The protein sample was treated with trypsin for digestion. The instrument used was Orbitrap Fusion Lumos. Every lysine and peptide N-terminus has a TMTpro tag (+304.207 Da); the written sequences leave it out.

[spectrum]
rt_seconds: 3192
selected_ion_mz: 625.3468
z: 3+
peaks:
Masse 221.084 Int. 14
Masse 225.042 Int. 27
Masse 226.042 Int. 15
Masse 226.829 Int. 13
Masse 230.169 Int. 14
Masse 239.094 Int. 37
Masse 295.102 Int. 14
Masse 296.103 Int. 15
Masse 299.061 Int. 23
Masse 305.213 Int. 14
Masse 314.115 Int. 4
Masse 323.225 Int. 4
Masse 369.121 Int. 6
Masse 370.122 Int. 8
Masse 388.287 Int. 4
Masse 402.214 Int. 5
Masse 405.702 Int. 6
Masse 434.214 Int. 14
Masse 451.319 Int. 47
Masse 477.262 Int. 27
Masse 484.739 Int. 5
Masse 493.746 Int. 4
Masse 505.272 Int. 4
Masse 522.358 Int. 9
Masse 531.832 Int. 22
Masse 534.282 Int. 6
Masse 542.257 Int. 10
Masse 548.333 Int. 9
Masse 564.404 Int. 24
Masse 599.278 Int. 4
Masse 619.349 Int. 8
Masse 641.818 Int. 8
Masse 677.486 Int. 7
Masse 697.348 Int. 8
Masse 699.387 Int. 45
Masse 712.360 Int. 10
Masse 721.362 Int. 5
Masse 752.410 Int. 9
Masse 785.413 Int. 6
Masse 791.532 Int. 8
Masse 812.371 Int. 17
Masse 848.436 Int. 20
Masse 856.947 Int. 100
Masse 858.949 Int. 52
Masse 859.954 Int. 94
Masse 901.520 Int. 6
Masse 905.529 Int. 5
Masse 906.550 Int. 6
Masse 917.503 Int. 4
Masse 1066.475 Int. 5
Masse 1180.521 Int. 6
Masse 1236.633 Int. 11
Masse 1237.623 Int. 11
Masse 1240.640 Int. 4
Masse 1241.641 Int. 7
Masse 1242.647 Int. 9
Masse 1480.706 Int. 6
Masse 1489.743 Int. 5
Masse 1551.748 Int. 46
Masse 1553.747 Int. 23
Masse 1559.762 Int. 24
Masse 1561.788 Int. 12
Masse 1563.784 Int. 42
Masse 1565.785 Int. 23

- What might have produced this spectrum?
  GDGYDRDNLLK
Conf.: 0.99

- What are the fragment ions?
  y1+ 451.319
y9++ 699.387
b2+ 477.262
y2+ 564.404
y6++ 531.832
b5+ 812.371
tag ion 305.213
b7++ 542.257
b10++ 712.360
b4+ 697.348
precursor-H2O+++ 619.349
y4+ 791.532
y3+ 677.486
b3+ 534.282
b8-NH3+ 1180.521
y5+ 906.550
b6++ 484.739
b7-NH3+ 1066.475
b8++ 599.278